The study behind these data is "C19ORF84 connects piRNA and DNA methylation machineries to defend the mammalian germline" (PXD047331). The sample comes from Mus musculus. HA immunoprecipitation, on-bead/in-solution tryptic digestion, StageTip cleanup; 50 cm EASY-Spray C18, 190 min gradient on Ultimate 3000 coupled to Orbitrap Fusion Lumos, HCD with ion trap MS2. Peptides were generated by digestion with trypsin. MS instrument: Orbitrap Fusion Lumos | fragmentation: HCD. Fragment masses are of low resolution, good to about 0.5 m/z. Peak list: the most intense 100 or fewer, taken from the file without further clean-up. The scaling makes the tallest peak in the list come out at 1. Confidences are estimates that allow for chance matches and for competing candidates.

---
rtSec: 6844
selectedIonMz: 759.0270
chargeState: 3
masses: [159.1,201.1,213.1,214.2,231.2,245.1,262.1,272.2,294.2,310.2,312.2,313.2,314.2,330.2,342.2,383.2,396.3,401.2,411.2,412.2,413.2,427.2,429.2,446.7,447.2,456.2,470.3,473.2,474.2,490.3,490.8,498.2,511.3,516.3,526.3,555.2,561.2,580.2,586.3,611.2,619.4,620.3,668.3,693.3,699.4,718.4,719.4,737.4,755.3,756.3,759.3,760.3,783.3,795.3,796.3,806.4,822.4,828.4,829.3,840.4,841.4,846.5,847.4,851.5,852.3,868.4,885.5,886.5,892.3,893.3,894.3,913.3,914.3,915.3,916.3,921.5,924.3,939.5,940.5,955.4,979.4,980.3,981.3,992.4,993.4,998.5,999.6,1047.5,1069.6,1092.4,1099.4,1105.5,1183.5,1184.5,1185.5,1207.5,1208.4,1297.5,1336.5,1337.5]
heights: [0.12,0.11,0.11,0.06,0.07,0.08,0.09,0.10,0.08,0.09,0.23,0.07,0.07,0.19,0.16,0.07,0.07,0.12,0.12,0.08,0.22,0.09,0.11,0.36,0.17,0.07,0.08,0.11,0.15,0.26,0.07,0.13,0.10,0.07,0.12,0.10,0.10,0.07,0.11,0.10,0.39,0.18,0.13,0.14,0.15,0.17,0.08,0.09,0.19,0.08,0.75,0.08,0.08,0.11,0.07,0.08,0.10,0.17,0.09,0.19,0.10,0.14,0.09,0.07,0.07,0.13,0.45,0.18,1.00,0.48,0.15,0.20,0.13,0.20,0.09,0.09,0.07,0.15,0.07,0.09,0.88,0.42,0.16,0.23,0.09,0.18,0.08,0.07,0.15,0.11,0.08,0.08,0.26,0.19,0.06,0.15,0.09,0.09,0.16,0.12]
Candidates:
1. ETVVSGPLGVEDISPSM(+15.99)SPDDK, 99%
Mods: oxidation on M17
Chemical formula: C95H155N23O39S
Error: +0.8 ppm
Intensity explained: 48%
Bond coverage: 15 of 21
Order taken from the database: E1-T2, G6-L8, S16-M17, P19-D20, D21-K22
What each peak is: b2-H2O 213.1 | b2 231.2 | y2-NH3 245.1 | y2 262.1 | b3-H2O 312.2 | b3 330.2 | a4 401.2 | b4-H2O 411.2 | b4 429.2 | y8^2 446.7 | y4-H2O 456.2 | b10^2 470.3 | y4 474.2 | y9^2 490.3 | b5-H2O 498.2 | b5 516.3 | y5 561.2 | y13^2 718.4 | b8 783.3 | y7 795.3 | y7 isotope 796.3 | b9-H2O 822.4 | b9 840.4 | b9 isotope 841.4 | y8 892.3 | y8 isotope 893.3 | b10-H2O 921.5 | b10 939.5 | b10 isotope 940.5 | y9 979.4 | y9 isotope 980.3 | b20-H2O^2 998.5 | y10 1092.4 | b12 1183.5 | b12 isotope 1184.5 | y11 1207.5 | y11 isotope 1208.4 | y12 1336.5 | y12 isotope 1337.5